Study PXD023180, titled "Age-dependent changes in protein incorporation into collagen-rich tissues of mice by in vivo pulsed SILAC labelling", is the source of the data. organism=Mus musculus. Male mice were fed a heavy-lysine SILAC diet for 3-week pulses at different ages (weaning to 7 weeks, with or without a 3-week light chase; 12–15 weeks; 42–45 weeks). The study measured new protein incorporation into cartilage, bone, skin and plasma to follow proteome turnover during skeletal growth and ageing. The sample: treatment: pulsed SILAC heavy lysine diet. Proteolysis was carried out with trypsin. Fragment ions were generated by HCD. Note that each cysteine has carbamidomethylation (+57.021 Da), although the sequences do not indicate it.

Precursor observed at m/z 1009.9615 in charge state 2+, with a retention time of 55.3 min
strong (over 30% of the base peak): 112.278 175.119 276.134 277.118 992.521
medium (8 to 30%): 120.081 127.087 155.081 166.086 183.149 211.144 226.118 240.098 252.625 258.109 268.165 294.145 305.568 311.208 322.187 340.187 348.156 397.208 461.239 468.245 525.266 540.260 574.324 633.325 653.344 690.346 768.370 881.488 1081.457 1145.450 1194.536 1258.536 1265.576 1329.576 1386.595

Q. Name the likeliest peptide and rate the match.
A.
1. AIHM[+15.9949]ALDCCGIAGPLEQF, very strong, 99%

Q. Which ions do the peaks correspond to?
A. 276.134 [y2-18] | 277.118 [y2-17] | 340.187 [internal PLE] | 468.245 [internal PLEQ] | 633.325 [y5] | 166.086 [y1] | 397.208 [internal GPLE] | 1258.536 [b11] | 294.145 [y2] | 268.165 [internal GPL] | 690.346 [y6] | 1329.576 [b12] | 1145.450 [b10] | 120.081 [immonium F] | 540.260 [b5] | 653.344 [b6] | 768.370 [b7] | 1265.576 [b12-64] | 322.187 [b3] | 1194.536 [b11-64] | 1081.457 [b10-64] | 226.118 [internal AGP] | 1386.595 [b13]

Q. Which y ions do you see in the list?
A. y1, y2, y5 and y6.